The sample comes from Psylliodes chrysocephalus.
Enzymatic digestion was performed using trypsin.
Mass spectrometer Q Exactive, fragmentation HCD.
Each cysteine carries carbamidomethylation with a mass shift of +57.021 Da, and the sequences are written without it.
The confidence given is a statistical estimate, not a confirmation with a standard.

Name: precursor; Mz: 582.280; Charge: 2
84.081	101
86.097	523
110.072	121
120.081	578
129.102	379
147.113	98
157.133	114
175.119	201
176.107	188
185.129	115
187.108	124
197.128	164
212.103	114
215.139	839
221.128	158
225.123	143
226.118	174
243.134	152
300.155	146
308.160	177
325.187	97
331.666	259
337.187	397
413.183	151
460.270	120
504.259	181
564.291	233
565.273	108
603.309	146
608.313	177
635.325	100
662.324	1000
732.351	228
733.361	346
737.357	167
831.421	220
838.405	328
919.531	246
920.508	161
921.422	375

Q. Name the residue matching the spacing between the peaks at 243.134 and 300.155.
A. Difference 57.021, in line with glycine (G) (residue mass 57.021).

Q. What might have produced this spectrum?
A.
1. EIGMAPGGEFR, probability 99%

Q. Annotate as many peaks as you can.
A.
y1: 175.12
y5: 565.27
y6: 662.32
y6++: 331.67
y7: 733.36
y9: 921.42
b2: 243.13
b3: 300.16
b2-H2O: 225.12
b4-H2O: 413.18
a2: 215.14
int(PGG): 212.10
int(APG): 226.12
immonium L/I: 86.10
immonium F: 120.08

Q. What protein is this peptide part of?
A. TraB domain-containing protein (PSYICH_LOCUS5698, A0A9P0CMU8), residues 162 to 172.

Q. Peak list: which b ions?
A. b2 and b3.

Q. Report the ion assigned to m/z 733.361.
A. m/z 733.361 corresponds to y7, i.e. the last 7 residues (APGGEFR), charge 1+.

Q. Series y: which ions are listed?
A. y1, y5, y6, y7 and y9.